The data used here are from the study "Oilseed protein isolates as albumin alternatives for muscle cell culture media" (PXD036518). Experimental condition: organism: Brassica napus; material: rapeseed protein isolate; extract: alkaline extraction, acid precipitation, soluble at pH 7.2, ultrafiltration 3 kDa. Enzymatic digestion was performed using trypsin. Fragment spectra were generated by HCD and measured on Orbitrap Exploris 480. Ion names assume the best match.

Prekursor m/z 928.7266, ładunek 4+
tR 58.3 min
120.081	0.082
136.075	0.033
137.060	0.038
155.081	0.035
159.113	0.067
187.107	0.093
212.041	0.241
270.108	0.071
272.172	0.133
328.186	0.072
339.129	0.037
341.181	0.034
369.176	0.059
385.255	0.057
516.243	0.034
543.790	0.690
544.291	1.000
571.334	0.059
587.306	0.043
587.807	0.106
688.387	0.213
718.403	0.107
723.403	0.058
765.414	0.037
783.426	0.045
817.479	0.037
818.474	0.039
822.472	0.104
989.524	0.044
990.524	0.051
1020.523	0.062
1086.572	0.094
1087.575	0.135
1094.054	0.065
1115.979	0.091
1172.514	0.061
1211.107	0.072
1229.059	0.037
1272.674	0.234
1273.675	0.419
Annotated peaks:
mz,ion
1273.675,b14-18
822.472,b9
120.081,imm. F
1211.107,y22(2+)
1094.054,y20(2+)
1020.523,y19(2+)
723.403,b8
385.255,y4-18
Likeliest peptide: APIAVGDVVPDGSISFFDENDQLQTVSVHSLAAGKK [60%]